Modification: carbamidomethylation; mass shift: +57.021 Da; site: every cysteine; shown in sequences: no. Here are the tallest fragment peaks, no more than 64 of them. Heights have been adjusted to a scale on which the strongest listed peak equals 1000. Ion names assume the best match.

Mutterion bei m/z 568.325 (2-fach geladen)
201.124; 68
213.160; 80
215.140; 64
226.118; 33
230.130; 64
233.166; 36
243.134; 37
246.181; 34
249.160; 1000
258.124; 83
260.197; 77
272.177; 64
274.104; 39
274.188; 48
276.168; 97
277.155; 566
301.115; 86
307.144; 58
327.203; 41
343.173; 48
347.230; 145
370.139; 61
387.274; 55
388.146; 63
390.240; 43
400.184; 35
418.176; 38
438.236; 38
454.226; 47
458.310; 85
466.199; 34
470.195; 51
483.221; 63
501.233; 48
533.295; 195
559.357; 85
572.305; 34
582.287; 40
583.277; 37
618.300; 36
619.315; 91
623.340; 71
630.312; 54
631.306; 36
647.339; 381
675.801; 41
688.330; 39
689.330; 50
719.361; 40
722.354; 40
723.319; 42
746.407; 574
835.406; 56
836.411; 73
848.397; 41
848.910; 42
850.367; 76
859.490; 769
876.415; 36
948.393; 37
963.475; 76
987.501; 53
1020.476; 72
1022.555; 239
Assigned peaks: y2 +IK at 260.197, y3 +S at 347.230, y5 +GE at 533.295, y6 +N at 647.339, y7 +V at 746.407, y8 +I at 859.490, y9 +Y at 1022.555, b2 +IY at 277.155, b3 +I at 390.240, y6-NH3 at 630.312, a2 at 249.160, int(SI) at 201.124, int(IV) at 213.160, int(GES) at 274.104, int(NGE) at 301.115, int(IVN) at 327.203, int(NGES) at 388.146, int(VNGE) at 400.184
Call: IYIVNGESIK, confident
Modifications: none
Formula: C52H86N12O16
Theoretical neutral mass: 1134.6285 Da
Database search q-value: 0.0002
Protein's organism: Galleria mellonella
Neutral mass: 1134.635 Da

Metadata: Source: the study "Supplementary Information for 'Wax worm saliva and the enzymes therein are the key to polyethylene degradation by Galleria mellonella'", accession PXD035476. Species: Galleria mellonella. Sample conditions: material: saliva; time: larva; medium: beeswax. The protease used was trypsin. Spectra were acquired on Q Exactive HF.